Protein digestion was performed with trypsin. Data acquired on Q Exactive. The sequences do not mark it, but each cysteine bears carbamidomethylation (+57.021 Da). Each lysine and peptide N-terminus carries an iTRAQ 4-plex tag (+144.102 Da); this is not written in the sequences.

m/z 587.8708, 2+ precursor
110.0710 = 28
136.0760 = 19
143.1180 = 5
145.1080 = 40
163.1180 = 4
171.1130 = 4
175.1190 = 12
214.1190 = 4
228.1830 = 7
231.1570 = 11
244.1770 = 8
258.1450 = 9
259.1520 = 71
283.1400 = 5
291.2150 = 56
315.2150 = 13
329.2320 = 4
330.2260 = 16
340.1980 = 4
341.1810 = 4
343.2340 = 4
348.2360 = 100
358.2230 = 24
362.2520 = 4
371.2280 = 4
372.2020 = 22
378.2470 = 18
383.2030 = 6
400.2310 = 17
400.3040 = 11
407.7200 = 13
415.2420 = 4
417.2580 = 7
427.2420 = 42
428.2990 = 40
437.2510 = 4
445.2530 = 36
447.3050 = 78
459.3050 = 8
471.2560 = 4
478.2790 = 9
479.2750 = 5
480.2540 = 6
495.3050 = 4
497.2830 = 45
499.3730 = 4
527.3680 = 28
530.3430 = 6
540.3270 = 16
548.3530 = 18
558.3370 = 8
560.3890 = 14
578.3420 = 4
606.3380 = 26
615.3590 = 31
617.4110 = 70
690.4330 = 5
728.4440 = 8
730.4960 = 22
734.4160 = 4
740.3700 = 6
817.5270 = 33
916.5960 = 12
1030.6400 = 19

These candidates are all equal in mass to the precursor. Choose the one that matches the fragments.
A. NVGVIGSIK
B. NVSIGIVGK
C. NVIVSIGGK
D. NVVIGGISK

B, sequence NVSIGIVGK. Ion matches (b and y): 7 for A, 14 for B, 6 for C and 7 for D.

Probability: 0.99
Labelled peaks: 143.1180 is IG-CO internal, 145.1080 is tag ion, 171.1130 is IG internal, 231.1570 is a1, 258.1450 is SIG internal, 259.1520 is b1, 291.2150 is y1, 330.2260 is a2, 348.2360 is y2, 358.2230 is b2, 371.2280 is SIGI internal, 417.2580 is a3, 427.2420 is b3-H2O, 445.2530 is b3, 447.3050 is y3, 530.3430 is a4, 540.3270 is b4-H2O, 558.3370 is b4, 560.3890 is y4, 615.3590 is b5, 617.4110 is y5, 728.4440 is b6, 730.4960 is y6, 817.5270 is y7, 916.5960 is y8